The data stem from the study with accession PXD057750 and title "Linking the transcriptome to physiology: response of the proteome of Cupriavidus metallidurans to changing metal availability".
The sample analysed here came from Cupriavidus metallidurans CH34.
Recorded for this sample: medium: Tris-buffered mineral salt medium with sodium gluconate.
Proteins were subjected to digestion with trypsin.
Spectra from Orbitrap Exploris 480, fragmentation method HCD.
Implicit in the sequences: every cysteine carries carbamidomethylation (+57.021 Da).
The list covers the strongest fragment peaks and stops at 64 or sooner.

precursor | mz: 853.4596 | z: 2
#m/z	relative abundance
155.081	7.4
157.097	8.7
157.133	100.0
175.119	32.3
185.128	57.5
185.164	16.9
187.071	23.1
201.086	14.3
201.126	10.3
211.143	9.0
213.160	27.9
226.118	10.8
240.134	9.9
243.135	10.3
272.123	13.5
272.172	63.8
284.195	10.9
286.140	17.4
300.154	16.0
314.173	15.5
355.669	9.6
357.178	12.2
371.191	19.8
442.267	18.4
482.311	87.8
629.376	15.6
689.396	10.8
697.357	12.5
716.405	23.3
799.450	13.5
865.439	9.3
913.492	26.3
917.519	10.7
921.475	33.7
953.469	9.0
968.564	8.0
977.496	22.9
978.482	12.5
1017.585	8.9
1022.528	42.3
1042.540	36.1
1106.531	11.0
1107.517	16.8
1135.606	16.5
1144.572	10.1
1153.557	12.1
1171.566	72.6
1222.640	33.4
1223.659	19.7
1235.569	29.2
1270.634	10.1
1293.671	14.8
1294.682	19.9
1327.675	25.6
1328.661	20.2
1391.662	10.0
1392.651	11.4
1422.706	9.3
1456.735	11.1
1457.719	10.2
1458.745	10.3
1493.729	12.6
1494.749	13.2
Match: VLAEASLTGTYTLNPR
Match confidence: almost certain
Theoretical neutral mass: 1704.9046 Da | Precursor error: -0.0 ppm | Bonds covered: 9 of 15 | Taxon: Cupriavidus metallidurans | Precursor neutral mass: 1704.905 Da | Termini: one end was not made by the enzyme | Stretches of unproven order: V1-L2, G9-N14
Peak assignments: 175.119: y1; 272.172: y2; 921.475: y8; 1022.528: y9; 1135.606: y10; 1222.640: y11; 1293.671: y12; 1422.706: y13; 213.160: b2; 284.195: b3; 185.164: a2; 272.123: AEA internal; 1294.682: y12 isotope